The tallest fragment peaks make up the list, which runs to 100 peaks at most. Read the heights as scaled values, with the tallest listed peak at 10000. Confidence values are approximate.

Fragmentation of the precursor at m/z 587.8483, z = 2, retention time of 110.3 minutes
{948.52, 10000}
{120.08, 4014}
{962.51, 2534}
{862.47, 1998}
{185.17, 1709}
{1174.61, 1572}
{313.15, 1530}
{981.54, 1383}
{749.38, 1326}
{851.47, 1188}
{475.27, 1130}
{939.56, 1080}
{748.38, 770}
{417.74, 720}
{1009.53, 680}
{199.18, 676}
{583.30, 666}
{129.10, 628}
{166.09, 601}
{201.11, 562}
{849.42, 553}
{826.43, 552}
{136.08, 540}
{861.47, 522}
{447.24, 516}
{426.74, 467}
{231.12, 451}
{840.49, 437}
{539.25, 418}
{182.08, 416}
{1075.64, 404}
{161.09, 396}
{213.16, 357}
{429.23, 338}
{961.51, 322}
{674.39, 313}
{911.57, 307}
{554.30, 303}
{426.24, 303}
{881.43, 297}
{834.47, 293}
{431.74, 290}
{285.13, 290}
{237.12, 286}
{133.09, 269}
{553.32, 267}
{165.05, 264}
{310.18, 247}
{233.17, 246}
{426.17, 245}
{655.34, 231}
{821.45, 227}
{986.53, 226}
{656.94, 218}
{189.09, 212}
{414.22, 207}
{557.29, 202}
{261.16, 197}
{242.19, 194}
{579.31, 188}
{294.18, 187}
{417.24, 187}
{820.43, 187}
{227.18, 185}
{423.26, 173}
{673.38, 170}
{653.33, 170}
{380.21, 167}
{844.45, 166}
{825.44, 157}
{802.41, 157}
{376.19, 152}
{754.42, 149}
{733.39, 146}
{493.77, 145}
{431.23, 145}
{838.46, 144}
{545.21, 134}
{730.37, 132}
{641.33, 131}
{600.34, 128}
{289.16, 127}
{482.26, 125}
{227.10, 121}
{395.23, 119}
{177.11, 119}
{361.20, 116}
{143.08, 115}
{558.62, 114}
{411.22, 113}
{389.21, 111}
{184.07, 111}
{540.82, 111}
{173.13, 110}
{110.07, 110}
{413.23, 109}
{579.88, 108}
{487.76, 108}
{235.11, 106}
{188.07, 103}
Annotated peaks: 120.08 is imm(F), 129.10 is y1-H2O, 136.08 is imm(Y), 199.18 is a2, 227.18 is b2, 294.18 is y2, 395.23 is int PPLS, 417.24 is y7-H2O++, 426.24 is y7++, 554.30 is y4, 641.33 is y5, 655.34 is int PPLSPY, 754.42 is y6, 851.47 is y7, 948.52 is y8
Proposed sequence: ILPPLSPYFK [very strong]
Error: +1.9 ppm
Share of listed intensity explained: 35%
Cleavages seen: 6 of 9
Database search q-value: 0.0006
Species: Homo sapiens
Precursor neutral mass: 1173.682 Da
Residues the ladder does not order: P7-Y8, F9-K10

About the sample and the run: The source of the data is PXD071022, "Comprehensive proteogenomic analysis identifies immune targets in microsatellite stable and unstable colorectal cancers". The biological material was derived from Homo sapiens. The samples were not digested with a protease. The spectra were recorded on Orbitrap Ascend.